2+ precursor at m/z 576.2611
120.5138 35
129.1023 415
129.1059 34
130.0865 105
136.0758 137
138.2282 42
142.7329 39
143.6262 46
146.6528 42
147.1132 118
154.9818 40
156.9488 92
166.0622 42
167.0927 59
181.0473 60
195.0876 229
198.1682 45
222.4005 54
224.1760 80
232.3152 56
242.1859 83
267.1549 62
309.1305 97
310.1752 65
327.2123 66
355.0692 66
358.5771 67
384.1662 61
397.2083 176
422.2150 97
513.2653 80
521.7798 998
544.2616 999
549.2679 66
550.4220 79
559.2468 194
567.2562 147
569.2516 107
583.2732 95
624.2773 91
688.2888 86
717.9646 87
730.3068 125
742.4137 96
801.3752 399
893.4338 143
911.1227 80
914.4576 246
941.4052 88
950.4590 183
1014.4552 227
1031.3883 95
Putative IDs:
* HGNIM(+15.99)GESYK | near certain, 99%
PTMs: oxidation on M5; Chemical formula: C48H74N14O17S; Monoisotopic mass: 1150.5077 Da; Matched intensity: 49%; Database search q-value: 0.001; Protein: Cell surface Cu-only superoxide dismutase 5 (SOD5, Q5AD07); Location: 118-127; Observed mass: 1150.508 Da; Order not fixed by the main ion series: G6-E7
Identified fragments: 129.1023 = y1-H2O+ | 130.0865 = y1-NH3+ | 136.0758 = Imm-Y | 147.1132 = y1+ | 167.0927 = a2+ | 195.0876 = b2+ | 309.1305 = b3+ | 310.1752 = y2+ | 397.2083 = y3+ | 422.2150 = b4+ | 544.2616 = precursor-CH4SO++ | 567.2562 = precursor-H2O++ | 569.2516 = b5+ | 583.2732 = y5+ | 730.3068 = y6+ | 893.4338 = y8-CH4SO+ | 941.4052 = b9-CH4SO+ | 950.4590 = y9-CH4SO+ | 1014.4552 = y9+

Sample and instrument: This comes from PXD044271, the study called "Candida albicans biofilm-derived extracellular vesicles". Source organism: Candida albicans. Sample details: strain: SC5314; material: biofilm-derived extracellular vesicles; medium: RPMI 1640 with HEPES; time: 48 h biofilm growth. The enzyme used for digestion was trypsin. The instrument in this experiment was Q Exactive HF.